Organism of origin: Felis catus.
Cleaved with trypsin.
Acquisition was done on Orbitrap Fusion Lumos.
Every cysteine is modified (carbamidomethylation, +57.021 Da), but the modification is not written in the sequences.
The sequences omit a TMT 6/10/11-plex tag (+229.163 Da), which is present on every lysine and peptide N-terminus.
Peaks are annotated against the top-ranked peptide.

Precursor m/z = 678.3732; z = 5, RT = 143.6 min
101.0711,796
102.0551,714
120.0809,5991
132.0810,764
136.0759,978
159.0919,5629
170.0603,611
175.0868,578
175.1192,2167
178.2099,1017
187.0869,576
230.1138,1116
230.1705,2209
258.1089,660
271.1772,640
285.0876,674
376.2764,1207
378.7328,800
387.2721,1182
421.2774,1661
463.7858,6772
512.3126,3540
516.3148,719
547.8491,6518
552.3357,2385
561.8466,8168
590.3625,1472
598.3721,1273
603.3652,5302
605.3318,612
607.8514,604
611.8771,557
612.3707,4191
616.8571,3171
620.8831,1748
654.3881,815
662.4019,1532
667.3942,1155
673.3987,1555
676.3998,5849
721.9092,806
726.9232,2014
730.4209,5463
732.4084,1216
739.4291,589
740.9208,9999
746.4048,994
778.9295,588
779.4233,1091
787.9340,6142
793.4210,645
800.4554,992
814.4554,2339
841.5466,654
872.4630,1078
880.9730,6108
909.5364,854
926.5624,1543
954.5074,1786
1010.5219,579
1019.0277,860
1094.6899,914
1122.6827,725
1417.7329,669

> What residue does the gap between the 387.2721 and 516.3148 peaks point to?
Gap 129.0427: glutamate (E), residue mass 129.0426.

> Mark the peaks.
{"175.1192": "y1", "387.2721": "y3", "516.3148": "y4", "746.4048": "y6", "552.3357": "y7²⁺", "616.8571": "y8²⁺", "673.3987": "y9²⁺", "730.4209": "y10²⁺", "787.9340": "y11²⁺", "880.9730": "y12²⁺", "954.5074": "y13²⁺", "1019.0277": "y14²⁺", "378.7328": "b4²⁺", "926.5624": "b6", "463.7858": "b6²⁺", "512.3126": "b7²⁺", "1122.6827": "b8", "561.8466": "b8²⁺", "612.3707": "b9²⁺", "676.3998": "b10²⁺", "740.9208": "b11²⁺", "814.4554": "b12²⁺", "271.1772": "y2-NH3", "607.8514": "y8-H2O²⁺", "721.9092": "y10-NH3²⁺", "778.9295": "y11-H2O²⁺", "779.4233": "y11-NH3²⁺", "872.4630": "y12-NH3²⁺", "1010.5219": "y14-NH3²⁺", "739.4291": "b4-NH3", "909.5364": "b6-NH3", "603.3652": "b9-H2O²⁺", "667.3942": "b10-H2O²⁺", "732.4084": "b11-NH3²⁺", "1094.6899": "a8", "230.1138": "int TQ", "258.1089": "int EQ", "101.0711": "imm. Q", "102.0551": "imm. E", "120.0809": "imm. F", "159.0919": "imm. W", "230.1705": "whole tag"}

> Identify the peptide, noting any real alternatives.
{"LREQIGPVTQEFWDNLEKETEVLR": "confident, 99%"}

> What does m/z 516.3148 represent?
The annotation at m/z 516.3148 is y4, which stands for the last 4 residues (EVLR), charge 1+.

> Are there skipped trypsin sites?
The sequence shows 2: after R2 and K18.

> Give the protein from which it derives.
Apolipoprotein A-I (APOA1, A0ABI7YH13), residues 133 to 156.

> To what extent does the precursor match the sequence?
+1.7 ppm, based on a calculated m/z of 678.3721.